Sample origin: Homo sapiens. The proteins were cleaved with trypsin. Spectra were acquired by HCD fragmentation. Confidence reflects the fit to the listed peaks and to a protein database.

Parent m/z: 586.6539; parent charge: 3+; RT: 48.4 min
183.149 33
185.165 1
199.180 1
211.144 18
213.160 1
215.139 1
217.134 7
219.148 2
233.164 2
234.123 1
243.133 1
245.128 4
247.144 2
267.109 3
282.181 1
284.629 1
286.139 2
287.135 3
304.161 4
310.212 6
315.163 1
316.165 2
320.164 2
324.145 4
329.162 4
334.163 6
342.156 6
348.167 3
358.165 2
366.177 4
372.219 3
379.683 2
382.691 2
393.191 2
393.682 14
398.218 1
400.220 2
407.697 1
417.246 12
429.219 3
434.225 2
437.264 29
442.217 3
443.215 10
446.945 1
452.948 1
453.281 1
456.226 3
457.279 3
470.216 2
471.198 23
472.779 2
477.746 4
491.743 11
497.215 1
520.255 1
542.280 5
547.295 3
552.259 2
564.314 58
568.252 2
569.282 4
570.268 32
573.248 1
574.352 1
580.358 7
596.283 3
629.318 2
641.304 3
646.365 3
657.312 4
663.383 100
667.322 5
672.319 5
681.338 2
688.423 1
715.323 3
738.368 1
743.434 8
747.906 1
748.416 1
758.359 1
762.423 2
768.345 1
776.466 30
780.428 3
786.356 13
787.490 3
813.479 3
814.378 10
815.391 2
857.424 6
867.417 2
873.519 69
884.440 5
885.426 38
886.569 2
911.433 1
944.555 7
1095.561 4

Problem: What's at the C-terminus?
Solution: Arginine [R].

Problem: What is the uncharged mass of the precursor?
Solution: The expression (m/z − 1.00728) × 3 evaluates to 1756.940 Da.

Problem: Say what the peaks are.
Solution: 304.161 = y2, 417.246 = y3, 564.314 = y4, 663.383 = y5, 776.466 = y6, 873.519 = y7, 437.264 = y7^2, 944.555 = y8, 472.779 = y8^2, 342.156 = b3, 471.198 = b4, 570.268 = b5, 667.322 = b6, 334.163 = b6^2, 407.697 = b7^2, 885.426 = b8, 443.215 = b8^2, 491.743 = b9^2, 1095.561 = b10, 287.135 = y2-NH3, 400.220 = y3-NH3, 324.145 = b3-H2O, 552.259 = b5-H2O, 867.417 = b8-H2O, 183.149 = int. PI-CO, 185.165 = int. IV-CO, 211.144 = int. PI, 213.160 = int. IV, 215.139 = int. IE-CO, 217.134 = int. PF-CO, 219.148 = int. VF-CO, 243.133 = int. IE, 245.128 = int. PF, 247.144 = int. VF, 267.109 = int. HQ(+0.98), 282.181 = int. API, 310.212 = int. PIV, 316.165 = int. PFA, 366.177 = int. HQ(+0.98)V, 457.279 = int. PIVF

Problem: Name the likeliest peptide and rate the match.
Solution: GFHQ(+0.98)VPFAPIVFIER [99%]